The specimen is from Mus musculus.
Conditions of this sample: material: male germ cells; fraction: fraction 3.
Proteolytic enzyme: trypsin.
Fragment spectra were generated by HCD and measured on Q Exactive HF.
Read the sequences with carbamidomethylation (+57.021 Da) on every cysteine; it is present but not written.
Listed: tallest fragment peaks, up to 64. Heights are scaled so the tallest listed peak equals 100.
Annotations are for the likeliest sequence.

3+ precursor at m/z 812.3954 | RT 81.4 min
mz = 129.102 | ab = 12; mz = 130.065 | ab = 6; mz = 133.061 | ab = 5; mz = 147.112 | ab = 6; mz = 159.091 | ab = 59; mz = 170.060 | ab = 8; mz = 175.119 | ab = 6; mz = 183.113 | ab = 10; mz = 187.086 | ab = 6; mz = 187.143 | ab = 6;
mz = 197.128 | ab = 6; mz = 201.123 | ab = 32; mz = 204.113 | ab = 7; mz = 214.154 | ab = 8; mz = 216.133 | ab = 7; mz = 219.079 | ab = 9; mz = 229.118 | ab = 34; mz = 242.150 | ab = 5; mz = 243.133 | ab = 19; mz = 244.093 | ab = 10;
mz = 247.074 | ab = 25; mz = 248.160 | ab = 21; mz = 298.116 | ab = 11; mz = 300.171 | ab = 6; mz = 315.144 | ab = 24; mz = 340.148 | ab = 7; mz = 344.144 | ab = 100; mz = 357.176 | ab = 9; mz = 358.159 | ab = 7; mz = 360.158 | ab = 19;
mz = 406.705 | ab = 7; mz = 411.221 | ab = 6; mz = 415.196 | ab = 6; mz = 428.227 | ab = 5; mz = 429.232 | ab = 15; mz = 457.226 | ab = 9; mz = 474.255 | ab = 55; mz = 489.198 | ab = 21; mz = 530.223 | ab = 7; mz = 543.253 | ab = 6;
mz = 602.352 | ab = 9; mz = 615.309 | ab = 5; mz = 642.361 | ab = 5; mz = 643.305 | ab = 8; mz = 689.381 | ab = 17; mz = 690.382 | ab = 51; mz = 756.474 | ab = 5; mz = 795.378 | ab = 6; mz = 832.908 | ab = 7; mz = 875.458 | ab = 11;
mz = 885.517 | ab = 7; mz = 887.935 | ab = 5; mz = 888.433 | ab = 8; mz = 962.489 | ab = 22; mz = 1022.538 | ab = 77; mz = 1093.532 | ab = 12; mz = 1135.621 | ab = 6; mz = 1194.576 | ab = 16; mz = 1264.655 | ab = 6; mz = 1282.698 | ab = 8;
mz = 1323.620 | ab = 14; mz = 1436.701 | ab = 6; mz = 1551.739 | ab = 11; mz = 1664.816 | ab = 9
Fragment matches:
147.11	y1
248.16	y2
474.26	y4
602.35	y5
689.38	y6
875.46	y7
962.49	y8
1093.53	y9
1194.58	y10
1323.62	y11
1436.70	y12
1551.74	y13
1664.82	y14
832.91	y14²⁺
229.12	b2
344.14	b3
457.23	b4
643.31	b5
129.10	y1-H2O
429.23	y7-H2O²⁺
887.94	y15-H2O²⁺
888.43	y15-NH3²⁺
201.12	a2
615.31	a5
214.15	int. QL-CO
216.13	int. SK
219.08	int. MS
242.15	int. QL
243.13	int. LE
300.17	int. LW
315.14	int. WQ
340.15	int. DLE-H2O
357.18	int. QLD
358.16	int. DLE
415.20	int. DLW
428.23	int. LWQ
530.22	int. DDLW
543.25	int. DLWQ
159.09	imm. W
Suggested sequence: LDDLWQLDLETMSWSKPETK
Probability correct: 99%
Formula: C109H167N25O36S; Theoretical neutral mass: 2434.1726 Da; Explained intensity: 66%; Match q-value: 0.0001; Taxon: Mus musculus; Order not shown by the fragments: L1-D2, P17-E18